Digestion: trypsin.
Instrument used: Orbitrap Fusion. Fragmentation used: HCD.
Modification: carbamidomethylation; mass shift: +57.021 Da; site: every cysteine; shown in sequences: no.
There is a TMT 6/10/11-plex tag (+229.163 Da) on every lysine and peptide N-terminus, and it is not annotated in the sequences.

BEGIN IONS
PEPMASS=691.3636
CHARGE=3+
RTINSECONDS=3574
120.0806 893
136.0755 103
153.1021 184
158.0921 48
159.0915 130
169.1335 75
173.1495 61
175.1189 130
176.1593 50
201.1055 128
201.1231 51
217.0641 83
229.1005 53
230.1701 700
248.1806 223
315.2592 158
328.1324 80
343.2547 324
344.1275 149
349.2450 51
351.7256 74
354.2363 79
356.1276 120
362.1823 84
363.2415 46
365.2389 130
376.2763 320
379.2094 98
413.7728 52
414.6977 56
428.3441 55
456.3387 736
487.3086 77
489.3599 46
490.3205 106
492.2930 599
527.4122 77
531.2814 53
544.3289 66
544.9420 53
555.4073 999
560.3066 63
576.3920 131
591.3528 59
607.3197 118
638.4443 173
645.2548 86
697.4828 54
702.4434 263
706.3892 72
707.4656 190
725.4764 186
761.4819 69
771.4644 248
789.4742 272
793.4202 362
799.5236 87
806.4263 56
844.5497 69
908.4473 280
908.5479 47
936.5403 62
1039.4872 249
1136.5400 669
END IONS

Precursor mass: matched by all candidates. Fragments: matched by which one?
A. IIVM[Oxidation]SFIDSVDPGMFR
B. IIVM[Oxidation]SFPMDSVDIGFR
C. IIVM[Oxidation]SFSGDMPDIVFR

Answer: B

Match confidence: 99%
Annotated peaks:
- b3, 555.4073
- Imm-F, 120.0806
- b2, 456.3387
- tag ion, 230.1701
- y10, 1136.5400
- y4, 492.2930
- y7, 793.4202
- b1, 343.2547
- y8, 908.4473
- b5, 789.4742
- b4, 702.4434
- y9, 1039.4872
- b5-H2O, 771.4644
- b5-CH4SO, 725.4764
- b4-CH4SO, 638.4443
- a1, 315.2592
- int. PMD, 344.1275
- y1, 175.1189
- int. PM-CO, 201.1055
- y5, 607.3197
- y3, 379.2094
- int. PMDSVD, 645.2548
- y3-NH3, 362.1823
- a3, 527.4122
- y6, 706.3892
- a5, 761.4819
- b6, 936.5403
- a2, 428.3441
- int. PM, 229.1005
- y1-NH3, 158.0921
- a6, 908.5479